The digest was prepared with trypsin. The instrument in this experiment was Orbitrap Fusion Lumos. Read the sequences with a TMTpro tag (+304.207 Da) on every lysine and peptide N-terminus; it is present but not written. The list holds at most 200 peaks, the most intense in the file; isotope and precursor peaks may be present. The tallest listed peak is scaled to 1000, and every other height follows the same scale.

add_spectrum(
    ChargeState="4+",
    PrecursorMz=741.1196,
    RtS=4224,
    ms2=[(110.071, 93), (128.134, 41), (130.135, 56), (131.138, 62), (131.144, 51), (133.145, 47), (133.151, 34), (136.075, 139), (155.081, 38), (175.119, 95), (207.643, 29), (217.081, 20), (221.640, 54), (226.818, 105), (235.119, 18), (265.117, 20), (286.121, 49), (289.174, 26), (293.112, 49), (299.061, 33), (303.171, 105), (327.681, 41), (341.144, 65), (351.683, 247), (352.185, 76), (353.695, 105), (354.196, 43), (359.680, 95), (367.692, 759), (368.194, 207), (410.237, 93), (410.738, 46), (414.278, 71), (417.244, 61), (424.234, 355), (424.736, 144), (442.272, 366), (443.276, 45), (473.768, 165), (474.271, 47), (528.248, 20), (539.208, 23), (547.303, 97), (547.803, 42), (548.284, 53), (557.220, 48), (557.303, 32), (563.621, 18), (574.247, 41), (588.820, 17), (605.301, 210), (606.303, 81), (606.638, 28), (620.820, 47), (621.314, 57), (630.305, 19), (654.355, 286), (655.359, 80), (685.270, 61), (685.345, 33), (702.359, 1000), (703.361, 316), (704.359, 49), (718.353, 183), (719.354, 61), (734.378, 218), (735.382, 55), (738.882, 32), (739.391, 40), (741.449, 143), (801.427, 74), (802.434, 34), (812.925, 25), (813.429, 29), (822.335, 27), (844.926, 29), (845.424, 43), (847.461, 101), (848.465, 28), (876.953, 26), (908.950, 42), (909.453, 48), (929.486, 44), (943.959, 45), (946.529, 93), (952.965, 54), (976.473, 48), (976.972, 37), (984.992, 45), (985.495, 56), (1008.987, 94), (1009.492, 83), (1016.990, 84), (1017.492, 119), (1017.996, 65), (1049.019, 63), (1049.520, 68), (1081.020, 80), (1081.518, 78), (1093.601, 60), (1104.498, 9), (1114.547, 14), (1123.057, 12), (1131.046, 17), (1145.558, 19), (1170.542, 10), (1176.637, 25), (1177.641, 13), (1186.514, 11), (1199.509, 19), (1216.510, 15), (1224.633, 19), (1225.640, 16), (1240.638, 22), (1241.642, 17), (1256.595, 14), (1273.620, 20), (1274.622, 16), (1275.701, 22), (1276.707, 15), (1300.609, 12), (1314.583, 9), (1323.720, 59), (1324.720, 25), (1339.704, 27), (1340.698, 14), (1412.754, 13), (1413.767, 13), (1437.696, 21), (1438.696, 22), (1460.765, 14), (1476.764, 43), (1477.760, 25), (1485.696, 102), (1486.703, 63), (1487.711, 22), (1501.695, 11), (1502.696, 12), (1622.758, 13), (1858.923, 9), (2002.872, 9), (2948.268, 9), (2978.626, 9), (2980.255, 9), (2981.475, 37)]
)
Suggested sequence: HYEIVFM[Oxidation]VHPDQSEQVPGMIER - 0.99
Modifications: oxidation on M7; Molecular formula: C125[13C]7H202N32[15N]2O39S2; Intensity explained: 73%; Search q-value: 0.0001; Neutral mass: 2960.449 Da; Order taken from the database: P10-D11, S13-E14, I20-E21
Fragment annotation: y6 = 702.359; b3 2+ = 367.692; b1 = 442.272; b4 2+ = 424.234; y6 M+1 = 703.361; y6 2+ = 351.683; b3 = 734.378; y5 = 605.301; b3 2+ M+1 = 368.194; b5 2+ = 473.768; b4 2+ M+1 = 424.736; imm. Y = 136.075; b14 2+ M+1 = 1017.492; b2 2+ = 303.171; y13 = 1485.696; b4 = 847.461; b6 2+ = 547.303; y1 = 175.119; b5 = 946.529; imm. H = 110.071; b14 2+ = 1016.990; y5 M+1 = 606.303; b15 2+ = 1081.020; b15 2+ M+1 = 1081.518; y6 2+ M+1 = 352.185; y7 = 801.427; a1 = 414.278; internal-PDQ = 341.144; b14 2+ M+2 = 1017.996; y13 M+1 = 1486.703; tag reporter = 131.138; y3 = 417.244; b6 = 1093.601; tag reporter = 130.135; b3 M+1 = 735.382; b1 2+ = 221.640; y4 = 548.284; tag reporter = 131.144; internal-PGM = 286.121; y6 M+2 = 704.359; internal-YE = 293.112; b12 2+ M+1 = 909.453; internal-PDQSE = 557.220; tag reporter = 133.145; b5 2+ M+1 = 474.271; b7 2+ = 620.820; b1 M+1 = 443.276; b13-NH3 2+ = 943.959; y8 = 929.486; b9 = 1476.764; b11 2+ M+1 = 845.424; b6 2+ M+1 = 547.803; b12 2+ = 908.950; tag reporter = 128.134; internal-PG = 155.081; y7 M+1 = 802.434; tag reporter = 133.151; b9 2+ = 738.882; b11 2+ = 844.926; b4 M+1 = 848.465; b8 = 1339.704; b9 M+1 = 1477.760; b7-CH4SO = 1176.637; y13 M+2 = 1487.711; b8-CH4SO = 1275.701; b7 = 1240.638; y11 = 1273.620; internal-YE-CO = 265.117; internal-PGMIE = 528.248; internal-SE = 217.081; y10 = 1145.558; internal-HP = 235.119; b11 3+ = 563.621; b7 M+1 = 1241.642; y11 M+1 = 1274.622; b8-CH4SO M+1 = 1276.707; b8 M+1 = 1340.698; y19 2+ = 1114.547; y11-NH3 = 1256.595; b7-CH4SO M+1 = 1177.641; b9-CH4SO M+1 = 1413.767; b9-CH4SO = 1412.754; y14 = 1622.758; y20-NH3 2+ = 1170.542